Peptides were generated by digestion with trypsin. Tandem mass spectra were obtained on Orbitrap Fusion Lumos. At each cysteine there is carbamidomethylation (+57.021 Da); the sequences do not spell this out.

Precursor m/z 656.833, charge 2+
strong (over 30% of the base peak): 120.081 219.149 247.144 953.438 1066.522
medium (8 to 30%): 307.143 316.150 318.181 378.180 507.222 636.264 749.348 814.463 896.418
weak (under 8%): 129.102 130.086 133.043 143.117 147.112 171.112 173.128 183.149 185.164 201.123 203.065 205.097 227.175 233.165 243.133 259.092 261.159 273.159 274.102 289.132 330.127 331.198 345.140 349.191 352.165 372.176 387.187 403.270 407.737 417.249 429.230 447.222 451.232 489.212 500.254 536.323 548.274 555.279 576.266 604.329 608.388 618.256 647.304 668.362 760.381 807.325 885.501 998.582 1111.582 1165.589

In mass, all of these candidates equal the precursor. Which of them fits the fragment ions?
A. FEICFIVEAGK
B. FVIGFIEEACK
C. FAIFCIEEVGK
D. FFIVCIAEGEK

B
Ion matches (b and y): 2 for A, 12 for B, 2 for C and 2 for D.

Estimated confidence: 0.99
Marked peaks: 120.081: F immonium, 129.102: y1-H2O, 130.086: y1-NH3, 133.043: C(cam) immonium, 143.117: IG-CO internal, 147.112: y1, 171.112: IG internal, 205.097: GF internal, 219.149: a2, 233.165: FI-CO internal, 243.133: IE internal, 247.144: b2, 259.092: EE internal, 261.159: FI internal, 289.132: y2-H2O, 307.143: y2, 318.181: IGF internal, 330.127: EEA internal, 372.176: IEE internal, 378.180: y3, 417.249: b4, 447.222: GFIE internal, 489.212: y4-H2O, 507.222: y4, 618.256: y5-H2O, 636.264: y5, 749.348: y6, 896.418: y7, 953.438: y8, 1066.522: y9, 1165.589: y10